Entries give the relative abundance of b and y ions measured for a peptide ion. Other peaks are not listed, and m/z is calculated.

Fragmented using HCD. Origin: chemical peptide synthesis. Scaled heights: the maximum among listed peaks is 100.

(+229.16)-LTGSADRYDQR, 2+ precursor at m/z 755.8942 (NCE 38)
175.119/15% "y1"
303.178/100% "y2"
343.254/13% "b1"
444.302/5% "b2"
465.764/3% "b7^2"
501.323/3% "b3"
581.268/8% "y4"
588.355/3% "b4"
604.809/17% "b9^2"
659.393/3% "b5"
668.838/9% "b10^2"
737.369/12% "y5"
774.419/21% "b6"
930.521/2% "b7"
1208.611/33% "b9"

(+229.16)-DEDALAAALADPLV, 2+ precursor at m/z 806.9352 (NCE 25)
328.223/88% "y3"
443.250/29% "y4"
773.388/12% "b5"
844.425/13% "b6"
915.462/25% "b7"
986.499/35% "b8"
1099.583/13% "b9"
1170.620/25% "b10"
1285.647/100% "b11"

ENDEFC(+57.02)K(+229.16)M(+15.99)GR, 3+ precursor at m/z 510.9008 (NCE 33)
175.119/7% "y1"
232.140/21% "y2"
244.093/3% "b2"
359.120/3% "b3"
368.720/40% "y4^2"
379.176/15% "y3"
448.736/88% "y5^2"
488.162/1% "b4"
522.270/100% "y6^2"
586.791/34% "y7^2"
644.305/46% "y8^2"
701.326/10% "y9^2"